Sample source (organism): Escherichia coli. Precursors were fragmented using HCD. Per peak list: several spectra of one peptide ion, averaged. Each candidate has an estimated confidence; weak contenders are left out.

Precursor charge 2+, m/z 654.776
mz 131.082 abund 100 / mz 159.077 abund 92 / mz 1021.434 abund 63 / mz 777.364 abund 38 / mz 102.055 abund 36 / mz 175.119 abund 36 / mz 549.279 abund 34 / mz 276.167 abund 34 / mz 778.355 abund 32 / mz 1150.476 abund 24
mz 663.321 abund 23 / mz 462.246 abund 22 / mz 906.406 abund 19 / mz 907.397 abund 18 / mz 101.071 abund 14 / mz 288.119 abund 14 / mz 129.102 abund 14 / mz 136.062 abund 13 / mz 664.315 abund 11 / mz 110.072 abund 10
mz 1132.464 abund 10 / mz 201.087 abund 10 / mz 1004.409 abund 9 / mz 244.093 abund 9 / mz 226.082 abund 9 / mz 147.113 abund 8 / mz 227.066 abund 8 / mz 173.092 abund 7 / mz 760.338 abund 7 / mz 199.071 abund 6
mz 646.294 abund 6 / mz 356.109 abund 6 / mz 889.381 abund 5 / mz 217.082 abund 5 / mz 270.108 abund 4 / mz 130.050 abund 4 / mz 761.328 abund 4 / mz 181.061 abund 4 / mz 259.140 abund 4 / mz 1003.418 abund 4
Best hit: SAENEN[+0.9840]NSWTR, 55%; alternatively SAEN[+0.9840]ENNSWTR, 40%
The site of the modification is ambiguous.
Protein: Outer membrane porin C (ompC, P06996); Protein positions: 85-95; Protein's organism: Escherichia coli
Assignments, assuming the first:
131.082,a2
159.077,b2
1021.434,y8
102.055,immonium E
175.119,y1
549.279,y4
276.167,y2
778.355,y6
1150.476,y9
663.321,y5
462.246,y3
907.397,y7
288.119,b3
664.315,y5 13C
1132.464,y9-H2O
201.087,int. AE
1004.409,y8-NH3
244.093,int. EN
226.082,int. EN-H2O
173.092,int. AE-CO
760.338,y6-H2O
646.294,y5-NH3
889.381,y7-H2O
270.108,b3-H2O
761.328,y6-NH3
259.140,y2-NH3
1003.418,y8-H2O